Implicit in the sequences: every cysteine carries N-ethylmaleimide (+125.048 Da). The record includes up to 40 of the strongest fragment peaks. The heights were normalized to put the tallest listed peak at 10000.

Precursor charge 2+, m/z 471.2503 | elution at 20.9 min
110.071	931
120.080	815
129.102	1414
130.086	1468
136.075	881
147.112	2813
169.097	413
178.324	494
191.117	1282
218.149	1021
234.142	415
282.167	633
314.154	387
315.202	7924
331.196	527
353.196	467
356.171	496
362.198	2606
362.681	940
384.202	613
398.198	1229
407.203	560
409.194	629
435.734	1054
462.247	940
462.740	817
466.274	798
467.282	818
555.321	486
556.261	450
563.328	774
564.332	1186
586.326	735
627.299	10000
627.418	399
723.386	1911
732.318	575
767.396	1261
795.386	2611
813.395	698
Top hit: AFHRDPAK
Confidence in the match: 99%
Mods: none; Calculated monoisotopic mass: 940.4879 Da; Intensity explained: 82%; Organism: Rhodotorula toruloides; Precursor neutral mass: 940.486 Da; Termini: one end was not made by the enzyme; Residues whose order the peaks leave open: R4-D5
Labelled peaks:
* 110.071 = H immonium
* 120.080 = F immonium
* 129.102 = y1-18
* 130.086 = y1-17
* 147.112 = y1
* 169.097 = int(PA)
* 191.117 = a2
* 218.149 = y2
* 314.154 = b5^2
* 315.202 = y3
* 353.196 = y6-18^2
* 356.171 = b3
* 362.198 = y6^2
* 362.681 = b6^2
* 398.198 = b7^2
* 409.194 = int(HRD)
* 435.734 = y7^2
* 462.247 = p-18^2
* 462.740 = p-17^2
* 556.261 = int(FHRD)
* 586.326 = y5
* 627.299 = b5
* 723.386 = y6
* 767.396 = a7
* 795.386 = b7

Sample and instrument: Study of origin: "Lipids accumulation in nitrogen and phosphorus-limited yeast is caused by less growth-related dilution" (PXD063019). The study's record names Yarrowia lipolytica and Rhodotorula toruloides. Conditions of this sample: strain: IFO0880; material: cells; method: label-free data-dependent acquisition, Orbitrap Fusion Lumos. The proteins underwent trypsin digestion. The experiment used HCD for fragmentation.